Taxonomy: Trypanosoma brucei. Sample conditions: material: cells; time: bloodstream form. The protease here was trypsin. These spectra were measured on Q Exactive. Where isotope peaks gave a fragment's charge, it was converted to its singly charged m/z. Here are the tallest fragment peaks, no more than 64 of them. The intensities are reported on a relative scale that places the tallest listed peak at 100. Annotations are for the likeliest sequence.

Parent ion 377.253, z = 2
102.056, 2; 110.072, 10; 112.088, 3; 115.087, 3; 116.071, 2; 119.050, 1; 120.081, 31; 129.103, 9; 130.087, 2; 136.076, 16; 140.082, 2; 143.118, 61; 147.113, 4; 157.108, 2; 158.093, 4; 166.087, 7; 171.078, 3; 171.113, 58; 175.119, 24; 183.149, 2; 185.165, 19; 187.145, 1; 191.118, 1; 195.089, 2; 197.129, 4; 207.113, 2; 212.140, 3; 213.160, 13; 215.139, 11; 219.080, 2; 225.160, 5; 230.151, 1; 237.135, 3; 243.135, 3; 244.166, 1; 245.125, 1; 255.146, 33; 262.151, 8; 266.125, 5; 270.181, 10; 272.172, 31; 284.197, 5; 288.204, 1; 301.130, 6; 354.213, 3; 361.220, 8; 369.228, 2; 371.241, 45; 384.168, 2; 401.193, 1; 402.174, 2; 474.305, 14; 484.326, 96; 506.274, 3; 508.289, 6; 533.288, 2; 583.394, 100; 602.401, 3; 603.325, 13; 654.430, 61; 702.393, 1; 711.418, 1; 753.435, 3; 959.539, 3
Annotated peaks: y_1 +R 175.119; y_2 +P 272.172; y_3 +V 371.241; y_4 +L 484.326; y_5 +V 583.394; y_6 +A 654.430; b_2 +VA 171.113; b_3 +V 270.181; y_1-18 157.108; y_1-17 158.093; y_2-17 255.146; y_3-17 354.213; a_2 143.118; int VL-28 185.165; int VP 197.129; int VL 213.160; int AVL 284.197; immonium R-17 112.088
Peptide candidates:
1. VAVLVPR [0.99]
Molecular formula: C35H64N10O8 | Theoretical neutral mass: 752.4909 Da | Share of listed intensity explained: 73% | Bonds covered: 6 of 6 | Protein: Signal peptidase complex catalytic subunit SEC11 (Tb05.27M3.270, Q57Z71) | Residues whose order the peaks leave open: none